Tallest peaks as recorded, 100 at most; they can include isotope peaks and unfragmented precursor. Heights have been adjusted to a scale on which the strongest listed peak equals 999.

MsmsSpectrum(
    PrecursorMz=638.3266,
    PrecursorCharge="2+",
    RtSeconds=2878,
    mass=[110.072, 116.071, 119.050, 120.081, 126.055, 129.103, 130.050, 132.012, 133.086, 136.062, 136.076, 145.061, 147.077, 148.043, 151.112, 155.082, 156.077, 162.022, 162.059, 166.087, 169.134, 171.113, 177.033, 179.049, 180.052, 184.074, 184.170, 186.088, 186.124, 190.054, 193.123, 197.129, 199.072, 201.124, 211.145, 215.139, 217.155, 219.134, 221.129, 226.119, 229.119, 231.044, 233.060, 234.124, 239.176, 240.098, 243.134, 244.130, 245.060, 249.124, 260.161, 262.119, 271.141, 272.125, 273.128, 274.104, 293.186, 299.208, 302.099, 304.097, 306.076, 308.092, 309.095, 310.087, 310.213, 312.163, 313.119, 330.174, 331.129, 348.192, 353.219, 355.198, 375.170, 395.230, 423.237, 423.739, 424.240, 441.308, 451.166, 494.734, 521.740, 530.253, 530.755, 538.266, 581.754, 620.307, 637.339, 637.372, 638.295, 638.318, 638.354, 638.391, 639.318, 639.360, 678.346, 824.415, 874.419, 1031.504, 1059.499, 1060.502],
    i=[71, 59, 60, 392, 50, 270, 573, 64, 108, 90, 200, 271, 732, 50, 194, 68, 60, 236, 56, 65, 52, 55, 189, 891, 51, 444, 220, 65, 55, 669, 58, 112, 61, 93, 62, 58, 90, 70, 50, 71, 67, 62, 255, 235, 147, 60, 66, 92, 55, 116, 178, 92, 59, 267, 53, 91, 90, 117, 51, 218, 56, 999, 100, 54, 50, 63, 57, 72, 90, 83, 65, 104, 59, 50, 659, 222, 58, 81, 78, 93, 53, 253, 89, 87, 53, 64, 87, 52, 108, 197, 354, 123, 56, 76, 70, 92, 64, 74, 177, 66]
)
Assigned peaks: 120.081 imm(F) | 217.155 y2 | 494.734 b9^2 | 521.740 b10-NH3^2 | 530.253 b10^2 | 530.755 b10^2 isotope | 874.419 b8 | 1031.504 a10 | 1059.499 b10 | 1060.502 b10 isotope
Leading candidate: DNNRVGFANAVV
Estimated confidence: good
Formula: C54H86N18O18
Precursor error: +1.5 ppm
Share of listed intensity explained: 9%
Cleavages seen: 3 of 11
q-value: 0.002
Organism: Mus musculus
Measured neutral mass: 1274.639 Da
Residues whose order the peaks leave open: D1-A8

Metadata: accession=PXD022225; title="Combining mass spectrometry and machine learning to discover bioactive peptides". Source species: Mus musculus. Digestion protocol: none (no protease). Fragmentation method: HCD.